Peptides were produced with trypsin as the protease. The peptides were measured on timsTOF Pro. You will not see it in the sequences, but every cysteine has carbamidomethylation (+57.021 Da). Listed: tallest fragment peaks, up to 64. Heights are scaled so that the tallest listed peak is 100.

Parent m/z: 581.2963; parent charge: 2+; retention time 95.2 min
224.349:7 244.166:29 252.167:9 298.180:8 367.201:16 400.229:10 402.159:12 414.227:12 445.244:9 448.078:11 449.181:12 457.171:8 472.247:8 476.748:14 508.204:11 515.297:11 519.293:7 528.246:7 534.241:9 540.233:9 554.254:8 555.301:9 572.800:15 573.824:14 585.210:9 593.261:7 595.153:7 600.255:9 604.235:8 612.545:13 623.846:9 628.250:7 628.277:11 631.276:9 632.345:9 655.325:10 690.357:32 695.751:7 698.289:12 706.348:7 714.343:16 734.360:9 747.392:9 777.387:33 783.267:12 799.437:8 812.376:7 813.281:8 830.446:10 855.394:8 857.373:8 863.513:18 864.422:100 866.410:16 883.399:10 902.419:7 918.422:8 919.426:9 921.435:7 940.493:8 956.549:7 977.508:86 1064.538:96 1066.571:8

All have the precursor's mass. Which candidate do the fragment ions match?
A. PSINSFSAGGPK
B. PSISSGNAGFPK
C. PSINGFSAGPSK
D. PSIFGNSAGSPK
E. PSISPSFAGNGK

Best fit: B

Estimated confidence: 0.99
Assigned peaks:
* 244.166 = y(2)
* 298.180 = b(3)
* 367.201 = b(4)-H2O
* 472.247 = b(5)
* 519.293 = y(5)
* 690.357 = y(7)
* 714.343 = b(8)
* 777.387 = y(8)
* 864.422 = y(9)
* 918.422 = b(10)
* 919.426 = b(10) iso1
* 977.508 = y(10)
* 1064.538 = y(11)